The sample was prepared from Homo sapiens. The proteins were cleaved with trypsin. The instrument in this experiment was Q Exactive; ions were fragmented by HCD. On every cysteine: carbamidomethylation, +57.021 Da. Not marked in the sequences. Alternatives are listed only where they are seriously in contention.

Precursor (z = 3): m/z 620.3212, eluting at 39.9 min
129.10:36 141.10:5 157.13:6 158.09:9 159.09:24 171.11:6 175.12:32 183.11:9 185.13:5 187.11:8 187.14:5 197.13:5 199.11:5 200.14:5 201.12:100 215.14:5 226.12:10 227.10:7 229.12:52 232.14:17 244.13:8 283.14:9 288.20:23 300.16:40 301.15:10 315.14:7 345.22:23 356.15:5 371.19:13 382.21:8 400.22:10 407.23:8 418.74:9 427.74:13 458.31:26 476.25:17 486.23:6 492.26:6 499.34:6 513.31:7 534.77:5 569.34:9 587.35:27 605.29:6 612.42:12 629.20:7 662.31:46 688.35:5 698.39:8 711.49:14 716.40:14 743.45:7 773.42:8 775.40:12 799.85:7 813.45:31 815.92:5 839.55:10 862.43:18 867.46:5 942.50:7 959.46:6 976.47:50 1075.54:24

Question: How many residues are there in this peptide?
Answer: 18 amino acid residues.

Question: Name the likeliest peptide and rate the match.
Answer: DLAALGDKVNSLGETAER - 0.99

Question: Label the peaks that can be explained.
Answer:
201.12: a2
229.12: b2
976.47: y9
662.31: y6
300.16: b3
175.12: y1
1075.54: y10
862.43: y8
476.25: y4
371.19: b4
775.40: y7
400.22: int(GDKV)
158.09: y1-17
244.13: int(DK)
157.13: int(LA-28)
171.11: int(LG)
605.29: y5
185.13: int(LA)
688.35: y13^2+
815.92: y16^2+

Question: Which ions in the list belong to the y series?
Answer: y1, y4, y5, y6, y7, y8, y9, y10, y13 and y16.

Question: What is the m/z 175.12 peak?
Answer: The signal at m/z 175.12 is annotated y1: the last residue (R), charge 1+.